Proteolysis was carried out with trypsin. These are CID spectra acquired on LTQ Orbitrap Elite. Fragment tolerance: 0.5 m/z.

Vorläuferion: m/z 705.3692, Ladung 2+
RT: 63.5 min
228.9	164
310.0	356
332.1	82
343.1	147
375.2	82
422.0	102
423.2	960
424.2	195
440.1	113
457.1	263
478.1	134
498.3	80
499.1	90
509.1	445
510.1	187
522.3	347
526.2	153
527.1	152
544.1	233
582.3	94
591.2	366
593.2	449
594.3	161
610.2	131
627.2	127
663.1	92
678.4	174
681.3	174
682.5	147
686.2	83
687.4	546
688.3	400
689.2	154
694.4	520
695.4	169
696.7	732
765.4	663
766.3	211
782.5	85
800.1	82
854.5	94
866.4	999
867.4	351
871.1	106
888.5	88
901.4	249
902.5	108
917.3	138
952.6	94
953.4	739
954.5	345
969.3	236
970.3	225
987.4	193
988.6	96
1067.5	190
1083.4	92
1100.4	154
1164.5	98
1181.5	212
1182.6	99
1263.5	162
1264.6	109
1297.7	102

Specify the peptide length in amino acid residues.
The peptide is 13 residues long.

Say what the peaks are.
228.9  b2
310.0  y2
343.1  b3
423.2  y3
424.2  y3 13C
440.1  b4-NH3
457.1  b4
522.3  y4
526.2  b5-H2O
544.1  b5
591.2  y11++
593.2  y5
594.3  y5 13C
627.2  b6-H2O
694.4  y6
695.4  y6 13C
696.7  precursor-H2O++
765.4  y7
766.3  y7 13C
866.4  y8
867.4  y8 13C
953.4  y9
954.5  y9 13C
969.3  b10-H2O
987.4  b10
988.6  b10 13C
1067.5  y10
1083.4  b11-NH3
1100.4  b11
1164.5  y11-NH3
1181.5  y11
1182.6  y11 13C
1263.5  b12
1264.6  b12 13C

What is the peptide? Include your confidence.
IDNNSTATAVLYK
Estimated probability: 0.99

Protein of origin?
Uncharacterized protein RclB (rclB, P75687), residues 66 to 78.

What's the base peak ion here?
The peak at m/z 866.4 is assigned to y8, which represents the last 8 residues (TATAVLYK), charge 1+.

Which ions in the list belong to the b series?
b2, b3, b4, b5, b10, b11 and b12.